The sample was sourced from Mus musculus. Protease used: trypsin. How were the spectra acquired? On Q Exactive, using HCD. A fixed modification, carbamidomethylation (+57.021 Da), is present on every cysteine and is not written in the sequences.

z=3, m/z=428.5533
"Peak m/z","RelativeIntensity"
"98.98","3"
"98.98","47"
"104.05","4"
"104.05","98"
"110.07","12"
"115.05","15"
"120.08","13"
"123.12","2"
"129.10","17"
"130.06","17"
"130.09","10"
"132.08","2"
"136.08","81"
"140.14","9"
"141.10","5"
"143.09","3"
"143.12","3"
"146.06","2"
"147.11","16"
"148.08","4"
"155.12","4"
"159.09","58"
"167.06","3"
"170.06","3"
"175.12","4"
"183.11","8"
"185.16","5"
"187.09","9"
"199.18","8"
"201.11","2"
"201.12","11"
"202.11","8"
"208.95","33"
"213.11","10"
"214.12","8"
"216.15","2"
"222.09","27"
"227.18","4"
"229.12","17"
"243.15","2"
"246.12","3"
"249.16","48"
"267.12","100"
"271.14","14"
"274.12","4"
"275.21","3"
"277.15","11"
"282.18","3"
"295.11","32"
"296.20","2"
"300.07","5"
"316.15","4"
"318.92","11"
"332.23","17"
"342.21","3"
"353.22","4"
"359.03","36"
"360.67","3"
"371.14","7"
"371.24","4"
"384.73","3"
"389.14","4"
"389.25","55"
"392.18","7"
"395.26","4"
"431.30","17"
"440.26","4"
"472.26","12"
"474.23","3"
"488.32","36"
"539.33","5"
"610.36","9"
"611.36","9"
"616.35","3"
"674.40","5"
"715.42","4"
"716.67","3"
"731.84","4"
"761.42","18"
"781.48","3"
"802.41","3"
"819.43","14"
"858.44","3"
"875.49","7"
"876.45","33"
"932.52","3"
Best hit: MYIDSWVK(gg)K (confidence 99%)
PTMs: a diglycine remnant of ubiquitin on K8; Precursor mass error: +0.1 ppm; Intensity explained: 59%; Bonds covered: 7 of 8; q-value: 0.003; Measured neutral mass: 1282.638 Da
Fragment matches:
104.05	immonium M
129.10	y1-H2O
130.09	y1-NH3
136.08	immonium Y
147.11	y1
159.09	immonium W
201.12	internal ID-CO
229.12	internal ID
246.12	internal SW-CO
249.16	internal YI-CO
267.12	a2
274.12	internal SW
277.15	internal YI
295.11	b2
316.15	internal IDS
342.21	internal VK(gg)
371.14	internal DSW-H2O
371.24	y2-H2O
389.14	internal DSW
389.25	y2
392.18	internal YID
488.32	y3
674.40	y4
761.42	y5
858.44	y6-H2O
876.45	y6